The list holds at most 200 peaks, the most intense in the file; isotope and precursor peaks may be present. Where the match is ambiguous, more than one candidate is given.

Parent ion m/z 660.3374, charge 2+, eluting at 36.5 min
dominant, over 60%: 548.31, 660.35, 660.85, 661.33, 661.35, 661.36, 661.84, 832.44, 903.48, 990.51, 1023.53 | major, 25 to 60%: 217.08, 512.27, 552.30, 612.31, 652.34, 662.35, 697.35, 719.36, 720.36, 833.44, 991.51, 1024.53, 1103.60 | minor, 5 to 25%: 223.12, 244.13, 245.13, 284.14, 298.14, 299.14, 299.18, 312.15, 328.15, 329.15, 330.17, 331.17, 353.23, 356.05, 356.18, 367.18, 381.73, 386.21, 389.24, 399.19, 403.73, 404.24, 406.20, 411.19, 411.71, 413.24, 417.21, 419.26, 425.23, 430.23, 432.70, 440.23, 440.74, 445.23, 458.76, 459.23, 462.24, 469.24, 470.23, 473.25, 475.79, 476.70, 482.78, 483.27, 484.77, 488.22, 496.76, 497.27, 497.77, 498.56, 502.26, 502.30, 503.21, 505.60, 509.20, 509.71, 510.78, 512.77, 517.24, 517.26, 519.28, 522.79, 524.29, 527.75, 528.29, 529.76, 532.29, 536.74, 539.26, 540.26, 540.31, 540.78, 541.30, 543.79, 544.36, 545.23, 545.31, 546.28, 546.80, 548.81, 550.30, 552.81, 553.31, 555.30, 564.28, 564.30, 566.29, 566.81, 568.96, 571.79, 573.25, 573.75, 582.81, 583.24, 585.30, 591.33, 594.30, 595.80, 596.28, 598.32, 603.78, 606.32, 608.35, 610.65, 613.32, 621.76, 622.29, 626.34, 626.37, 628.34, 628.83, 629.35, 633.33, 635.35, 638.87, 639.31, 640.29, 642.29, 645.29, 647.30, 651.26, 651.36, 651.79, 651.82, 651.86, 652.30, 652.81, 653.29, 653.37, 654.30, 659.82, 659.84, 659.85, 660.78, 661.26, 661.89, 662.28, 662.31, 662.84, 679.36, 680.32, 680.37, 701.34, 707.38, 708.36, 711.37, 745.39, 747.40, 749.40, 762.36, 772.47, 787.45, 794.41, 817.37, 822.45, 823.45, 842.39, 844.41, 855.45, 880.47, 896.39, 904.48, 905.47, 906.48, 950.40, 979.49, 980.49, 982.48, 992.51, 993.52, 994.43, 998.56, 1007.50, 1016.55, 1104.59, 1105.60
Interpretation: SEISALNSEIEK - 99%
Modified residues: none
Formula: C55H94N14O23
Calculated mass: 1318.6616 Da
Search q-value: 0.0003
Neutral mass: 1318.660 Da
Order not shown by the fragments: S1-E2, N7-E9, I10-K12
Assigned peaks: {"217.08": "b2", "312.15": "b3-H2O", "330.17": "b3", "386.21": "int SALN", "389.24": "y3", "399.19": "b4-H2O", "470.23": "b5-H2O", "543.79": "y10-NH3++", "552.30": "y10++", "651.82": "prec-NH3++", "697.35": "b7-H2O", "701.34": "y6-H2O", "719.36": "y6", "720.36": "y6 M+1", "832.44": "y7", "833.44": "y7 M+1", "903.48": "y8", "904.48": "y8 M+1", "990.51": "y9", "991.51": "y9 M+1", "992.51": "y9 M+2", "993.52": "y9 M+3", "1103.60": "y10", "1104.59": "y10 M+1", "1105.60": "y10 M+2"}

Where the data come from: organism=Phocaeicola dorei CL02T00C15. The sample: strain: CL02T00C15; medium: SAB+ broth. Proteins were cut into peptides with trypsin. Measured on timsTOF Pro.